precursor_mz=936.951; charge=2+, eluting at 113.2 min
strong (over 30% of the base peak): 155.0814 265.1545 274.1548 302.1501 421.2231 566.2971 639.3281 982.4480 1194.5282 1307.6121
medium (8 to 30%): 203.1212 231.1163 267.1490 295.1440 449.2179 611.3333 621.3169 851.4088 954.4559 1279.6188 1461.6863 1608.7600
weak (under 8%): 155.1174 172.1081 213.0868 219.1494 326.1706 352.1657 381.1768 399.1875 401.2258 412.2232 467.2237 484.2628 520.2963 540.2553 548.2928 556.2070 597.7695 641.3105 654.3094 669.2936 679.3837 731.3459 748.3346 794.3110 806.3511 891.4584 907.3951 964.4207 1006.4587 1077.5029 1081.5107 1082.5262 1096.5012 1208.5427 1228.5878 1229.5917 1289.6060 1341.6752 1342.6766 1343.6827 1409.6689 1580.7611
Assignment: VMAVTHPDMPDLPGFFV (near certain, 99%)
Modifications: none
Molecular formula: C87H129N19O23S2
Theoretical neutral mass: 1871.8950 Da
Order not shown by the fragments: V1-M2, T5-H6, P7-D8, P13-G14, F16-V17
Ion assignments: internal PG = 155.0814 | a2 = 203.1212 | internal PD = 213.0868 | b2 = 231.1163 | y2 = 265.1545 | internal FF-CO = 267.1490 | a3 = 274.1548 | internal FF = 295.1440 | b3 = 302.1501 | internal PDL = 326.1706 | internal GFF = 352.1657 | b4 = 401.2258 | y3 = 412.2232 | internal PGFF = 449.2179 | b5-H2O = 484.2628 | b10++ = 540.2553 | internal PDMPD = 556.2070 | y5 = 566.2971 | b11++ = 597.7695 | a6 = 611.3333 | b6-H2O = 621.3169 | b6 = 639.3281 | b12++ = 654.3094 | internal PDMPDL = 669.2936 | y6 = 679.3837 | b14++ = 731.3459 | b8 = 851.4088 | y8 = 891.4584 | a9 = 954.4559 | b9 = 982.4480 | b11 = 1194.5282 | a12 = 1279.6188 | b12-H2O = 1289.6060 | b12 = 1307.6121 | b14 = 1461.6863 | a15 = 1580.7611 | b15 = 1608.7600

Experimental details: Source species: Methylocystis hydrogenophila. Sample details: strain: SC2; material: cells. The protein sample was treated with trypsin for digestion. The mass spectrometer was Q Exactive.